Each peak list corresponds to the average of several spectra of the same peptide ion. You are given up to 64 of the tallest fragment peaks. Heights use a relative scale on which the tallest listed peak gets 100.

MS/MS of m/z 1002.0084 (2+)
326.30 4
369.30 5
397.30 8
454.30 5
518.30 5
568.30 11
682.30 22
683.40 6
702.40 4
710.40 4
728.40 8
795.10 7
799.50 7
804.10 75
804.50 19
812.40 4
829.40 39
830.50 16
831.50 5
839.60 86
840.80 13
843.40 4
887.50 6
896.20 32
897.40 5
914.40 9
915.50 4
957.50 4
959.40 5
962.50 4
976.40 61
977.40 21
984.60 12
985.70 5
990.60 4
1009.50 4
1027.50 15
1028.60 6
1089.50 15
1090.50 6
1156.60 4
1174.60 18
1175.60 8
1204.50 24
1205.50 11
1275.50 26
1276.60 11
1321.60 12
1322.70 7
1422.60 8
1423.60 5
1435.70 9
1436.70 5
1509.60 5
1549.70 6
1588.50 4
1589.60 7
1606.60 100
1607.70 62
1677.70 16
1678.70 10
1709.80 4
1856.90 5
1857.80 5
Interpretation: VIIAPSFADIFFNNC[Carbamidomethyl]FK
Confidence: very strong
Other contenders: n/a
Elemental formula: C96H139N21O24S
Monoisotopic mass: 2002.0023 Da
Matched intensity: 89%
Backbone bonds with an ion: 15 of 16
From protein: 3-isopropylmalate dehydratase (leu2, O14289)
Position in protein: 633-649
Fragment annotation: 1606.60 is y_13; 839.60 is y_14 2+; 804.10 is y_13 2+; 1607.70 is y_13 iso1; 976.40 is y_7; 829.40 is y_6; 896.20 is y_15 2+; 1275.50 is y_10; 1204.50 is y_9; 682.30 is y_5; 977.40 is y_7 iso1; 1174.60 is b_11; 830.50 is y_6 iso1; 1677.70 is y_14; 1027.50 is b_10; 1089.50 is y_8; 1321.60 is b_12; 568.30 is y_4; 1276.60 is y_10 iso1; 1205.50 is y_9 iso1; 1678.70 is y_14 iso1; 914.40 is b_9; 1435.70 is b_13; 1422.60 is y_11; 397.30 is b_4; 728.40 is b_7; 1175.60 is b_11 iso1; 799.50 is b_8; 1322.70 is b_12 iso1; 1589.60 is y_13-NH3; 1028.60 is b_10 iso1; 1090.50 is y_8 iso1; 1549.70 is b_14; 683.40 is y_5 iso1; 1856.90 is b_16; 1509.60 is y_12; 959.40 is y_7-NH3; 1436.70 is b_13 iso1; 454.30 is y_3; 1857.80 is b_16 iso1; 1423.60 is y_11 iso1; 369.30 is a_4; 710.40 is b_7-H2O; 1709.80 is b_15; 812.40 is y_6-NH3; 326.30 is b_3; 1009.50 is b_10-H2O; 1156.60 is b_11-H2O; 915.50 is b_9 iso1

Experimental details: The specimen is from Schizosaccharomyces pombe. How were the ions fragmented? By CID. The fragment scans are low resolution (about ±0.5 m/z).